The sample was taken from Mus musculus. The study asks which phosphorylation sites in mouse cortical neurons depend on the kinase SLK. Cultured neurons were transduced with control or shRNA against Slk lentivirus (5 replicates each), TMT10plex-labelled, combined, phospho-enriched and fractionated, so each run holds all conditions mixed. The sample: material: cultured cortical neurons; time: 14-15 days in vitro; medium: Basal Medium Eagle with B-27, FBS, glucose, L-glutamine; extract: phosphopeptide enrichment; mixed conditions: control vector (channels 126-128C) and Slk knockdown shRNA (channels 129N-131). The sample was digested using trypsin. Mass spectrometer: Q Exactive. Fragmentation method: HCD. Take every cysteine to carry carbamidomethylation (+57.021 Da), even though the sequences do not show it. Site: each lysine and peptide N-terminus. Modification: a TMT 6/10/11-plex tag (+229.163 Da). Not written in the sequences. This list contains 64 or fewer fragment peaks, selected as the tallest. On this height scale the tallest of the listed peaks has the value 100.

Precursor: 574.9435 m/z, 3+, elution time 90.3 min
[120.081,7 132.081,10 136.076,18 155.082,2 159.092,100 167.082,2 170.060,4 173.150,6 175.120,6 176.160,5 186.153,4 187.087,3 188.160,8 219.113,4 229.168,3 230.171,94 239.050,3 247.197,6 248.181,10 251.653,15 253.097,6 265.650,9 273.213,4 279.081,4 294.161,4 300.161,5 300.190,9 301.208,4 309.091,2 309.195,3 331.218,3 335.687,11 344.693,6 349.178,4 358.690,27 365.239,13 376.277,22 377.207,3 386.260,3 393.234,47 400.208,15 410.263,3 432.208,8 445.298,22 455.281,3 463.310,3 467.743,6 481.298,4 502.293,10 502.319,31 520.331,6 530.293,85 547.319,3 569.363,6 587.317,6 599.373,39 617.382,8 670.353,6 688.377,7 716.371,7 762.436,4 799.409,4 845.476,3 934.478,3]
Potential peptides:
- YHWM[Oxidation]YPGS[Phospho]K	high
PTMs: oxidation on M4 and phosphorylation on S8
Elemental formula: C72[13C]8H114N15[15N]2O21PS
Theoretical neutral mass: 1721.8043 Da
Species: Mus musculus
Measured neutral mass: 1721.809 Da
Order taken from the database: P6-S8
Peak identities: imm(Y) 136.076, PG internal 155.082, imm(W) 159.092, cleaved tag 230.171, b2^2 265.650, y4-H3PO4^2 300.190, y4^2 349.178, b3^2 358.690, a1 365.239, y1 376.277, b1 393.234, b4^2 432.208, y2-H3PO4 445.298, a2 502.293, y3-H3PO4 502.319, b2 530.293, y4-H3PO4 599.373, a3 688.377, b3 716.371, y5-H3PO4 762.436, b4-CH4SO 799.409